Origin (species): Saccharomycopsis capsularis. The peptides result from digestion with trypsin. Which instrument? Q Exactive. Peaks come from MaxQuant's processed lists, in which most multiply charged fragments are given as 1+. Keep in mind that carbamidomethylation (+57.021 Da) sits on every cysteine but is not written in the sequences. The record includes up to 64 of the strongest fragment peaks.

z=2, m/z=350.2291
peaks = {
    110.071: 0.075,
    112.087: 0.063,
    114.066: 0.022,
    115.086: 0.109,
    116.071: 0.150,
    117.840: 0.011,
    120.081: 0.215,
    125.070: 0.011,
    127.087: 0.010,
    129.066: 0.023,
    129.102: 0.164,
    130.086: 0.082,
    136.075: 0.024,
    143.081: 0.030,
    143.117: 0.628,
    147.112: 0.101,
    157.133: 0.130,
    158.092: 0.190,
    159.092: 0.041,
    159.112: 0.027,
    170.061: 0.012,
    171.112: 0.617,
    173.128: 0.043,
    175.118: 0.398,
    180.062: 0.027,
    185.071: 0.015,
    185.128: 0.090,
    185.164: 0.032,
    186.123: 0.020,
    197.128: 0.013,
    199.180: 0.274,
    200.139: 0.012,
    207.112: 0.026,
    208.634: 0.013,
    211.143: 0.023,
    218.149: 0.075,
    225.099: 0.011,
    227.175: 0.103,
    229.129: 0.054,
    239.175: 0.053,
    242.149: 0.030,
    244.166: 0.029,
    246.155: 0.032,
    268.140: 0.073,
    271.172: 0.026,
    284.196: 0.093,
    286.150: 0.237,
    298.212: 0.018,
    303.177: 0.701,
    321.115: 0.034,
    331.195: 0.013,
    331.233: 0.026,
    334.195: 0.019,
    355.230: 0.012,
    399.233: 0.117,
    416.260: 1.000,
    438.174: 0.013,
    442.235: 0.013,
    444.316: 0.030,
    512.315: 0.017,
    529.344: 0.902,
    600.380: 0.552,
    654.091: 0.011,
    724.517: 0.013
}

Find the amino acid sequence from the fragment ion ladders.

Precursor m/z = 350.2291, charge = 2+, neutral mass = 698.444 Da.

From the C-terminus, the y series, with water plus one proton (19.018) as its origin:
y1 175.118: +156.100 = R
y2 246.155: +71.037 = A
y3 303.177: +57.022 = G
y4 416.260: +113.083 = L/I
y5 529.344: +113.084 = L/I
y6 600.380: +71.036 = A
From: last y ion; to: whole peptide (MH+); difference: 99.07 = V

b ions: N-terminus first, starting mass one proton (1.007):
b2 171.112: +170.105 = a gap that may be A + V, or G + L/I (this step gives no order)
b3 284.196: +113.084 = L/I

VAIIGAR, calculated mass 698.444 Da, is the peptide that was matched. Telling L from I takes more than these masses.

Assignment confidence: secure, 98%
Matched peaks:
416.260 y4
529.344 y5
303.177 y3
143.117 a2
171.112 b2
600.380 y6
175.118 y1
199.180 II-28 internal
286.150 y3-17
158.092 y1-17
157.133 AI-28 internal
399.233 y4-17
227.175 II internal
284.196 b3
185.128 AI internal
112.087 imm R-17
229.129 y2-17
246.155 y2
242.149 IGA internal
129.066 GA internal
298.212 AII internal
512.315 y5-17
208.634 y4^2
355.230 AIIG internal